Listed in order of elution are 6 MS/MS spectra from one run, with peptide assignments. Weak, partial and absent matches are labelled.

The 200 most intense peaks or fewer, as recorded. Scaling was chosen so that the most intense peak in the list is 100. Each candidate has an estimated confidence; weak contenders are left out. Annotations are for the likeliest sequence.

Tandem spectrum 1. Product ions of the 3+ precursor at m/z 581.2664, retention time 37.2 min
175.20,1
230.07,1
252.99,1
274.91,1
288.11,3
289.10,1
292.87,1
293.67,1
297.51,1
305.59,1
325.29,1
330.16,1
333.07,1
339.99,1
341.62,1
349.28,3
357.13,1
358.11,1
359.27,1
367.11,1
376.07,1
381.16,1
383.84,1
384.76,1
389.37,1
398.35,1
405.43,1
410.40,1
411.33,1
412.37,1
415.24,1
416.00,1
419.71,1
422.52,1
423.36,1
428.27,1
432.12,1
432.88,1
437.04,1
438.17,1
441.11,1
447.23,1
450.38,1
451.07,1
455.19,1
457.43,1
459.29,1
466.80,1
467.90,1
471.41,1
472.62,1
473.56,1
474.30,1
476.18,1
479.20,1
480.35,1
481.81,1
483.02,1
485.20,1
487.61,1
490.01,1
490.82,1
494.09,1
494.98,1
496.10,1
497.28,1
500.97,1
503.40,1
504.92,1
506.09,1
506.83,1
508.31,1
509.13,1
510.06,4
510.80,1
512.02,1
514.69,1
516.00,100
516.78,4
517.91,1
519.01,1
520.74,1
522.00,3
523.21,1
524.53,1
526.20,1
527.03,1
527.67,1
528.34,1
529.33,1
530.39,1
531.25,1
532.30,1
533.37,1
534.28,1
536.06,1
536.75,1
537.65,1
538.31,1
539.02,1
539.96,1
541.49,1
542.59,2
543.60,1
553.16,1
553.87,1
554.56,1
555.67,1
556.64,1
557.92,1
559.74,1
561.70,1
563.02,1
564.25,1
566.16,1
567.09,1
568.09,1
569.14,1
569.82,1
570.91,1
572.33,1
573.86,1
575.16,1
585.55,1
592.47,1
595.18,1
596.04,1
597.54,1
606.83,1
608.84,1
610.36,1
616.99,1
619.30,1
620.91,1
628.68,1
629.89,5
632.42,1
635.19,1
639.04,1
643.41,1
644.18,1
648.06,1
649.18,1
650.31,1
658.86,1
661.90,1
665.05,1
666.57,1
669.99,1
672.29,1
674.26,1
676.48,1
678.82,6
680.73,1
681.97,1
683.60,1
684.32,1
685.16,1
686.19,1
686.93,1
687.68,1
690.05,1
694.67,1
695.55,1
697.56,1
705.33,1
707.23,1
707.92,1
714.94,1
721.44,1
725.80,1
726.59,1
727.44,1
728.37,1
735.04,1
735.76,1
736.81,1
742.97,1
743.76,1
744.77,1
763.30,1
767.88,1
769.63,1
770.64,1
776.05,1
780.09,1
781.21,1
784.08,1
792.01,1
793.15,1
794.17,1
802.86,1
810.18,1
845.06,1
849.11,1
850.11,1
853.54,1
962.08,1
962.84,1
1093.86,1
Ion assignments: 288.11: y2 +IR, 349.28: y6-H3PO4(2+), 522.00: b7-H2O(2+), 678.82: b10-H3PO4(2+)
Peptide: [+229.1629]-GSYQDS[+79.9663]LRAS[+79.9663]IR 55% / [+229.1629]-GS[+79.9663]YQDSLRAS[+79.9663]IR 25%
The site of the modification is ambiguous.
Neutral mass: 1740.777 Da

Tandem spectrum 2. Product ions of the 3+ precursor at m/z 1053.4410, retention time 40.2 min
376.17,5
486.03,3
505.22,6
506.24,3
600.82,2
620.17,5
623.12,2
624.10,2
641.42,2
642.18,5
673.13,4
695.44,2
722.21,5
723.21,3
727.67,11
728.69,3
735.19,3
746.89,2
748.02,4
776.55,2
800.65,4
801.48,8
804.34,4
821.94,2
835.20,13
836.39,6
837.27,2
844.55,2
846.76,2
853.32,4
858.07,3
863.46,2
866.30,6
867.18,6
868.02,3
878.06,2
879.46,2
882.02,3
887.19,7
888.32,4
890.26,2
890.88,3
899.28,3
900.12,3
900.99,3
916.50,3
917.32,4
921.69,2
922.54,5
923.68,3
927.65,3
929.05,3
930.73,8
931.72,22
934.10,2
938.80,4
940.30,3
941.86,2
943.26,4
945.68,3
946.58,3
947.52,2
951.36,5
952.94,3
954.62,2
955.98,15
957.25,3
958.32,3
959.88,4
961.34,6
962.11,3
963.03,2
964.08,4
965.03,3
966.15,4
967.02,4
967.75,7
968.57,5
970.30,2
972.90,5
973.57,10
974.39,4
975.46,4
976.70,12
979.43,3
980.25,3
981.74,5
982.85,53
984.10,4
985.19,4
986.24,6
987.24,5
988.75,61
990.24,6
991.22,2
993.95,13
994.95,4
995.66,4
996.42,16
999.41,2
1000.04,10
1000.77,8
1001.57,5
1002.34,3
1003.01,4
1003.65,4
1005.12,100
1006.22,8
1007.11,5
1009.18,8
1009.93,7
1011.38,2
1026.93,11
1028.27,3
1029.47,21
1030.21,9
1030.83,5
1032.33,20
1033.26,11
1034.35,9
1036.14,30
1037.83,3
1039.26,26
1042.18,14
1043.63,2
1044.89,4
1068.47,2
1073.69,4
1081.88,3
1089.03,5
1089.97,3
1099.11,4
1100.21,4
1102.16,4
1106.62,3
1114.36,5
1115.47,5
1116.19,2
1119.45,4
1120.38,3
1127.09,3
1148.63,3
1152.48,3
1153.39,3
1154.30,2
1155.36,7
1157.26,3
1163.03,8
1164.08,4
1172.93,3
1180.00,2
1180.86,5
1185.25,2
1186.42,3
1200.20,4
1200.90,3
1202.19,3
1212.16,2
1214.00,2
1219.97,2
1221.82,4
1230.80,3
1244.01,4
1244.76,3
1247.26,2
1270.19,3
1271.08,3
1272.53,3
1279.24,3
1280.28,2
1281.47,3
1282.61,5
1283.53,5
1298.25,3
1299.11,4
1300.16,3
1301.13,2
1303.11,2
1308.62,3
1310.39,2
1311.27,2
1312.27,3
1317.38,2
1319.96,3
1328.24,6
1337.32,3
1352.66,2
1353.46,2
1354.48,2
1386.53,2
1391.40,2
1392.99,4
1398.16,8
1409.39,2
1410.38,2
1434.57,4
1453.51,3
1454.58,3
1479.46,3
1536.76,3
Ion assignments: 727.67: b11(2+), 1029.47: b16-H3PO4(2+)
Peptide: [+229.1629]-QQHVISTEEGDM[+15.9949]MET[+79.9663]NS[+79.9663]TDDEK[+229.1629] 55% / [+229.1629]-QQHVISTEEGDMM[+15.9949]ET[+79.9663]NS[+79.9663]TDDEK[+229.1629] 30% / [+229.1629]-QQHVISTEEGDM[+15.9949]METNS[+79.9663]T[+79.9663]DDEK[+229.1629] 5% / [+229.1629]-QQHVISTEEGDM[+15.9949]MET[+79.9663]NST[+79.9663]DDEK[+229.1629] 5%
The site of the modification is ambiguous.
Neutral mass: 3157.301 Da

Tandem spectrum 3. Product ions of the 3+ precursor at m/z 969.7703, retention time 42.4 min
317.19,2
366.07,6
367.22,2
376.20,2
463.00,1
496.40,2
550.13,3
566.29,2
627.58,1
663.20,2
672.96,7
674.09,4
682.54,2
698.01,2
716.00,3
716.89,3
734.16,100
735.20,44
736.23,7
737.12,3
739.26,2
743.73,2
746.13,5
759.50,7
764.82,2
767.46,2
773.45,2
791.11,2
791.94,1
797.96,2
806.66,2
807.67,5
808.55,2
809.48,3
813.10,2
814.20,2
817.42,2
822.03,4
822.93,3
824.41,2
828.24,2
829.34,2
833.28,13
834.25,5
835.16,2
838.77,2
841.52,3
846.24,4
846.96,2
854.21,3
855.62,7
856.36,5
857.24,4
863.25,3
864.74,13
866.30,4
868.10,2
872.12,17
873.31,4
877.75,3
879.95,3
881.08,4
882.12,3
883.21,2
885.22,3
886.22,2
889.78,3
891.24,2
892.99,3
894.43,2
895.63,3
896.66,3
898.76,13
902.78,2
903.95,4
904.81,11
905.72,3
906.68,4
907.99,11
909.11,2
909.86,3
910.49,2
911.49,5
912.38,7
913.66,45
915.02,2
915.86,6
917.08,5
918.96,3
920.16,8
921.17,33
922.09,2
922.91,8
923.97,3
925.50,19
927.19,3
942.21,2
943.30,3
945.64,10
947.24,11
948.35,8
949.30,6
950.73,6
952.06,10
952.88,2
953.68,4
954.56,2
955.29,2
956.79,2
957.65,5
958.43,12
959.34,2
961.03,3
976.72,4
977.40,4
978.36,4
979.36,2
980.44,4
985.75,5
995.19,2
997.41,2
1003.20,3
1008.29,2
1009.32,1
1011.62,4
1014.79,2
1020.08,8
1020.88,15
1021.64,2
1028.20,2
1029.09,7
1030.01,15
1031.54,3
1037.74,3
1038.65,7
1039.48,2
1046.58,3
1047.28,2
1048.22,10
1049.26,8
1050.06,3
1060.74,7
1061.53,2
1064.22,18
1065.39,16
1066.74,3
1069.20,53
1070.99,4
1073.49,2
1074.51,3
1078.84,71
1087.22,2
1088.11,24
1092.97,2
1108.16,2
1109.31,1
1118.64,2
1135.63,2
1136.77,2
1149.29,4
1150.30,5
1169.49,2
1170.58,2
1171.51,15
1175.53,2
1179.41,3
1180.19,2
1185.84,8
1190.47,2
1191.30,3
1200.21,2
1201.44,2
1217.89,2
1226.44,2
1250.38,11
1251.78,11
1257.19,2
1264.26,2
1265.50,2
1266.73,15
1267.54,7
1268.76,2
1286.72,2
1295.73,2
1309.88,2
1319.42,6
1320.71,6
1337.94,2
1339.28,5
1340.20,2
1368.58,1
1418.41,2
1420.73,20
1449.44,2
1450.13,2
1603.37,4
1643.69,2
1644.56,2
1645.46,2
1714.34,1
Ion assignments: 550.13: y6, 734.16: y8 +PS, 833.28: y9 +V, 920.16: y10 +S, 1064.22: y12 +SG, 846.24: b6, 947.24: b7 +T, 1048.22: b8 +T, 1149.29: b9 +T, 1250.38: b10 +T, 1251.78: b23(2+), 921.17: y19-H2O(2+), 828.24: b6-H2O, 1319.42: b11-H3PO4, 913.66: b15-H2O(2+), 945.64: b17-H3PO4(2+), 1078.84: b19-H2O(2+), 735.20: y8 isotope, 834.25: y9 isotope, 948.35: b7 isotope, 1049.26: b8 isotope
Peptide: [+229.1629]-SPSEESTTTTS[+79.9663]PESISGSVPSSGSSGR 70% / [+229.1629]-SPSEESTTTTSPES[+79.9663]ISGSVPSSGSSGR 20%
The site of the modification is ambiguous.
Neutral mass: 2906.289 Da

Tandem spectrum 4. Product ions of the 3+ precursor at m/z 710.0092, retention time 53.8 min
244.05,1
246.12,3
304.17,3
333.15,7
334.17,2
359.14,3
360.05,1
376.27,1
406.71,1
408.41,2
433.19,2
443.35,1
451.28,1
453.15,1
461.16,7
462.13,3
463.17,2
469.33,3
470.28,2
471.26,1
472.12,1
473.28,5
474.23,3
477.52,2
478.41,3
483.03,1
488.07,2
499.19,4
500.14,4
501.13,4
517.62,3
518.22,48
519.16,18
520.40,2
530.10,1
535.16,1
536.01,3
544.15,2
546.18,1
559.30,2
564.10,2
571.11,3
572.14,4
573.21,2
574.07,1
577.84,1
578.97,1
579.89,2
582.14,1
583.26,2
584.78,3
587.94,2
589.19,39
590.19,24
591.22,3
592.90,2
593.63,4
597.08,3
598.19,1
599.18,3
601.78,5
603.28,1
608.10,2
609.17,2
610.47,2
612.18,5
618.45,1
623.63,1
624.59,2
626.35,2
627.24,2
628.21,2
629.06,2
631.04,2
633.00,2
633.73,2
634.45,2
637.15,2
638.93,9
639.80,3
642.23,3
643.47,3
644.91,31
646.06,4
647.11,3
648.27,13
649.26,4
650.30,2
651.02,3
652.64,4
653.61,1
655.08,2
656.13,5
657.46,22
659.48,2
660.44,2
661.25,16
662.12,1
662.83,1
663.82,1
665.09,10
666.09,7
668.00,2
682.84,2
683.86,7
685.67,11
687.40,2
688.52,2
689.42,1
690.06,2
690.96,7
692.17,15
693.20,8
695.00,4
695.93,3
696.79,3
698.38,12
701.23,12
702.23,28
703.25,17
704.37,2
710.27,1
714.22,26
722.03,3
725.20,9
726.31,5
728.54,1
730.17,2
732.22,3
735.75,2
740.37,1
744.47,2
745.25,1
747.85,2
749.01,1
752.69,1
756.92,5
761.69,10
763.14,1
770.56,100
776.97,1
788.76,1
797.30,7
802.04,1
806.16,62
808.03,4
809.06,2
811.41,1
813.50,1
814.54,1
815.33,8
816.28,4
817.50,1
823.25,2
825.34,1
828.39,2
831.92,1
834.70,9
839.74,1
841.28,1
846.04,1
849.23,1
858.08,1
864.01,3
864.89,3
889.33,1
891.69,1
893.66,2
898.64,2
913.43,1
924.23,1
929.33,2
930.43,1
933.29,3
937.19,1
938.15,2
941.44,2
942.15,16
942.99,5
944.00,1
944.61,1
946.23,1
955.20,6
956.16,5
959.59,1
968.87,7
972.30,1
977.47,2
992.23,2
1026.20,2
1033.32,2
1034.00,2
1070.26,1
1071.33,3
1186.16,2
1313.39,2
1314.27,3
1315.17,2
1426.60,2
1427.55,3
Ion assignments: 246.12: y2 +AR, 333.15: y3 +S, 461.16: y4 +Q, 518.22: y5 +G, 589.19: y6 +A, 702.23: y7 +I, 815.33: y8 +L, 597.08: b3 +[+229.1629]-TS[+79.9663]V, 725.20: b4 +Q, 1313.39: b9, 657.46: b9(2+), 714.22: b10(2+) +L, 770.56: b11(2+) +I, 806.16: b12(2+) +A, 834.70: b13(2+) +G, 942.15: b15(2+) +QS, 572.14: y6-NH3, 499.19: b3-H3PO4, 648.27: b9-H2O(2+), 665.09: b10-H3PO4(2+), 756.92: b12-H3PO4(2+), 761.69: b11-H2O(2+) or b11-NH3(2+), 462.13: y4 isotope, 519.16: y5 isotope, 573.21: y6-NH3 isotope, 598.19: b3 isotope, 703.25: y7 isotope, 726.31: b4 isotope, 816.28: y8 isotope
Peptide: [+229.1629]-TS[+79.9663]VQTEDDQLIAGQSAR 65% / [+229.1629]-T[+79.9663]SVQTEDDQLIAGQSAR 35%
The site of the modification is ambiguous.
Neutral mass: 2127.006 Da

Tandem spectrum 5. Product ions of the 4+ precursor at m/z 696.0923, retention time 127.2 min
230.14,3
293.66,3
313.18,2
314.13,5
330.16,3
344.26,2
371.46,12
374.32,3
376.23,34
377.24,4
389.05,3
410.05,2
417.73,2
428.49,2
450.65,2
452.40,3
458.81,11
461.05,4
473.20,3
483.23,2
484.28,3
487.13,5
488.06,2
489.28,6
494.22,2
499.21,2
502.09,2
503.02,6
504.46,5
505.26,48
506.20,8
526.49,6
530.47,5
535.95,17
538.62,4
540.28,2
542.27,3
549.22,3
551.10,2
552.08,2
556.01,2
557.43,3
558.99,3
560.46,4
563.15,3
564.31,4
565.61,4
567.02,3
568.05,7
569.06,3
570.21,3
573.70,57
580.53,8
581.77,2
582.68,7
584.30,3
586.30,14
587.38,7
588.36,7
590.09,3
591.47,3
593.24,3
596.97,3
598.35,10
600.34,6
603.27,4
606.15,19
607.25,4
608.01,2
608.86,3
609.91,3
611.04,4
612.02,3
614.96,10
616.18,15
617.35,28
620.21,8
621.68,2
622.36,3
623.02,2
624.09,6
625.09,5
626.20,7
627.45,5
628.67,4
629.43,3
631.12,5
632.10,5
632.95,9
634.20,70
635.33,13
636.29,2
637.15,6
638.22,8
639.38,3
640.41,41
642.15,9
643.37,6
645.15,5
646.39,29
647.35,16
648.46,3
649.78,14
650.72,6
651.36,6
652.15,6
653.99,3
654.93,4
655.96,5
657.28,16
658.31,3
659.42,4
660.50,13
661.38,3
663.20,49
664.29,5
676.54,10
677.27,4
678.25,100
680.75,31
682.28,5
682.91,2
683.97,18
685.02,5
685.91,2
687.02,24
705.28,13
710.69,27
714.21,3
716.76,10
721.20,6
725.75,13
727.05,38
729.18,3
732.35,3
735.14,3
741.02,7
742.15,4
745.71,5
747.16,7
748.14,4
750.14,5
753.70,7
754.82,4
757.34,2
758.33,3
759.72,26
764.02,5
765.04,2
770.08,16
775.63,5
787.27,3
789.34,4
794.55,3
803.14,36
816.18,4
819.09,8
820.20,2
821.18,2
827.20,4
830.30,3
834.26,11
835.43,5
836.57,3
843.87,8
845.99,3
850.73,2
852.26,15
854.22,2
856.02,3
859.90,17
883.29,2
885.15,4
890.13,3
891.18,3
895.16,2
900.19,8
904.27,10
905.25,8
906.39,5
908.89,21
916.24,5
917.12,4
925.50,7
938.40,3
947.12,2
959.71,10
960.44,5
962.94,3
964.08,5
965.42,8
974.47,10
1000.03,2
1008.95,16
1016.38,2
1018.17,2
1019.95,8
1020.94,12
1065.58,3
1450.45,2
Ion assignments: 376.23: y1 +K[+229.1629], 505.26: y2 +E, 634.20: y3 +E, 834.26: y5 +SL, 489.28: b2 +[+229.1629]-QM, 603.27: b3 +N, 725.75: b11(2+), 803.14: b13(2+) +GP, 852.26: b14(2+) +V, 908.89: b15(2+) +I, 974.47: b16(2+) +M, 617.35: y3-NH3, 657.28: y10-H2O(2+), 586.30: b3-NH3, 716.76: b11-H2O(2+), 705.28: b12-H3PO4(2+), 859.90: b15-H3PO4(2+), 1008.95: b17-H2O(2+), 900.19: b5-NH3 or b15-H2O(2+), 377.24: y1 isotope, 506.20: y2 isotope, 635.33: y3 isotope, 835.43: y5 isotope
Peptide: [+229.1629]-QMNM[+15.9949]S[+79.9663]PPPGNAGPVIMSLEEK[+229.1629] 80% / [+229.1629]-QM[+15.9949]NMS[+79.9663]PPPGNAGPVIMSLEEK[+229.1629] 15%
The site of the modification is ambiguous.
Neutral mass: 2780.340 Da

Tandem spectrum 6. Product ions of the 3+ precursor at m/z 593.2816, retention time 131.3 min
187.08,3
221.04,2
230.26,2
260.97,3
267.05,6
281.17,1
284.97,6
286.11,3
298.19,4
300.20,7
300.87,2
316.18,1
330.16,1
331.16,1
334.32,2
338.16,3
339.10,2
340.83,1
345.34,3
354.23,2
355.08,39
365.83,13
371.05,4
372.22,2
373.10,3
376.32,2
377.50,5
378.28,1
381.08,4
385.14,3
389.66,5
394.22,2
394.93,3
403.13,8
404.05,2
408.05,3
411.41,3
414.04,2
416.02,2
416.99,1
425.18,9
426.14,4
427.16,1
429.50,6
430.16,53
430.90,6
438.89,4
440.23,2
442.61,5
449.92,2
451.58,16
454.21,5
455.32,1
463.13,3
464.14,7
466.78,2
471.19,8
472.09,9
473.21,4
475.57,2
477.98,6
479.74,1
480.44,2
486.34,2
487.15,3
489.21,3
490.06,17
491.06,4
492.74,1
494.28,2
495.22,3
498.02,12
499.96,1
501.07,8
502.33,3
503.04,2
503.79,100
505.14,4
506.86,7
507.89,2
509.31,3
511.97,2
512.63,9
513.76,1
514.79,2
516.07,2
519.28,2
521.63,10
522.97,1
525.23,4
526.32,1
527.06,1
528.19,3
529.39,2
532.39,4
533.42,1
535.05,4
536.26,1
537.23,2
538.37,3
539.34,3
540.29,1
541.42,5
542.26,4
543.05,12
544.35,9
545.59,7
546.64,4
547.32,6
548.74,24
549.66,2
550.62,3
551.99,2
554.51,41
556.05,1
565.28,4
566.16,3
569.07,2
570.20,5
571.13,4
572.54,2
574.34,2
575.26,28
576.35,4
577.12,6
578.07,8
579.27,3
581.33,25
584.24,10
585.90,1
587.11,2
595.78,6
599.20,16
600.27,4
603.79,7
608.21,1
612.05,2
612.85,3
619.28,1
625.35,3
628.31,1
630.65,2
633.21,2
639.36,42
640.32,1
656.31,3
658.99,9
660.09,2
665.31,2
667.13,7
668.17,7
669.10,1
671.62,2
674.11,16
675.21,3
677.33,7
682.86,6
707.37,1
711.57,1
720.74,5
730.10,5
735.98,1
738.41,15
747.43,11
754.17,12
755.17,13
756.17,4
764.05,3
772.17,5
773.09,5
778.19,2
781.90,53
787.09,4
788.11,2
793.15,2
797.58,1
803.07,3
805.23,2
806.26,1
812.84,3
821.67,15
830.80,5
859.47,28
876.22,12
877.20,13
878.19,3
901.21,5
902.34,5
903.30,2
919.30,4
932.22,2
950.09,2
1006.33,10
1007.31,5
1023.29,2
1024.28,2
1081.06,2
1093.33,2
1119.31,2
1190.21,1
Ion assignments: 284.97: y2 +S[+79.9663]V, 501.07: y4 +SE, 658.99: y6 +AS, 772.17: y7 +L, 919.30: y8 +F, 471.19: b3 +[+229.1629]-AAV, 599.20: b4 +Q, 365.83: b5(2+) +M, 859.47: b6 +E, 430.16: b6(2+), 1006.33: b7 +F, 503.79: b7(2+), 639.36: b10(2+) +LAS, 747.43: b12(2+) +SE, 187.08: y2-H3PO4, 403.13: y4-H3PO4, 490.06: y5-H3PO4, 754.17: y7-H2O, 738.41: b12-H2O(2+), 781.90: b13-H3PO4(2+), 821.67: b13-H2O(2+), 581.33: b4-H2O or y10-H2O(2+), 674.11: y7-H3PO4 or b11-H2O(2+), 404.05: y4-H3PO4 isotope, 491.06: y5-H3PO4 isotope, 600.27: b4 isotope, 660.09: y6 isotope, 1007.31: b7 isotope
Peptide: [+229.1629]-AAVQMEFLASSES[+79.9663]V 90% / [+229.1629]-AAVQMEFLASS[+79.9663]ESV 10%
The site of the modification is ambiguous.
Intensity explained: 40% | Bond coverage: 8 of 13 | Neutral mass: 1776.823 Da

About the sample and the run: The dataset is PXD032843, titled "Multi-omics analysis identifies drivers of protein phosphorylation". organism=Mus musculus. Conditions of this sample: strain: Collaborative Cross strains (mixed in multiplex); material: liver; treatment: fasted 6 hours; extract: Fe-NTA phosphopeptide enrichment; multiplexed samples: male and female mice of 58 Collaborative Cross strains plus pooled reference. Enzyme: trypsin. The fragments were produced by CID. Expect fragment mass errors of up to 0.5 m/z.